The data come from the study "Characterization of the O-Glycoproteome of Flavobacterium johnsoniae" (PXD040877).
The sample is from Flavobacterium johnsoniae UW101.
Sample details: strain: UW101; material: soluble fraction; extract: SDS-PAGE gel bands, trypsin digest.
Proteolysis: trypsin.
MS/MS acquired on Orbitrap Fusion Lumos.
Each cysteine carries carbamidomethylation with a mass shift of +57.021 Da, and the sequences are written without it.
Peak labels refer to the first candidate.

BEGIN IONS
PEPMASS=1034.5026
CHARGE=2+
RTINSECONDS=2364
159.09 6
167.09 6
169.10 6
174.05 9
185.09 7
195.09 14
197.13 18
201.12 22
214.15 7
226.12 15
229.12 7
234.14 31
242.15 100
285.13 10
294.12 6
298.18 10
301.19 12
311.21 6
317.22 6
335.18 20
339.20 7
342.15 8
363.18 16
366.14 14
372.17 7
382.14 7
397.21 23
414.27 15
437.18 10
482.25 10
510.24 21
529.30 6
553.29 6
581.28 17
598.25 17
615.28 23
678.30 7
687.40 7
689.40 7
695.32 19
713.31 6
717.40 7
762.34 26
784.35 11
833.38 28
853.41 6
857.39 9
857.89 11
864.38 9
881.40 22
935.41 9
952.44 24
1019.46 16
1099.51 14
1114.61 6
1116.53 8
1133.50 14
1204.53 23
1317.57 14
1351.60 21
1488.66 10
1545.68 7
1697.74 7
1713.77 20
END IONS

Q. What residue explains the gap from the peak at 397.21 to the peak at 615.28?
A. The separation is 218.07, consistent with tryptophan (W) with dioxidation at residue mass 218.07.

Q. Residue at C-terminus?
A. Lysine (K)

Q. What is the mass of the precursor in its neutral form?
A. 2066.991 Da, where the mass equals 2 times (m/z − 1.00728).

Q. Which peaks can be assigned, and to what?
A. y2 = 234.14; y3 = 397.21; y4 = 615.28; y5 = 762.34; y6 = 833.38; y7 = 1019.46; y8 = 1133.50; y9 = 1204.53; y10 = 1351.60; y11 = 1488.66; y12 = 1545.68; y14 = 1713.77; y14^2 = 857.39; b3 = 242.15; b8 = 717.40; y4-NH3 = 598.25; b17-H2O^2 = 952.44; a3 = 214.15; a8 = 689.40; int GH-CO = 167.09; int PA = 169.10; int GH = 195.09; int PAG = 226.12; int HF = 285.13; int LPAG = 339.20; int GHF = 342.15; int PAGH = 363.18; int FW[+31.9898] = 366.14; int ANW = 372.17; int W[+31.9898]Y = 382.14; int AFW[+31.9898] = 437.18; int PAGHF = 510.24; int PAGHFA = 581.28; imm W = 159.09; y14^2 M+1 = 857.89

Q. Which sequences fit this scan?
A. {"GAILPAGHFANWAFW[+31.9898]YSK": "90%"}

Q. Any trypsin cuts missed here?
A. It has none.

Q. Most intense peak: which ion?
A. What appears at m/z 242.15 is b3, namely the first 3 residues (GAI), charge 1+.

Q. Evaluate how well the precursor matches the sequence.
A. The expected m/z is 1034.5074, making the error -4.7 ppm.

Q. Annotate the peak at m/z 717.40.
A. It is b8 at m/z 717.40: the first 8 residues (GAILPAGH), charge 1+.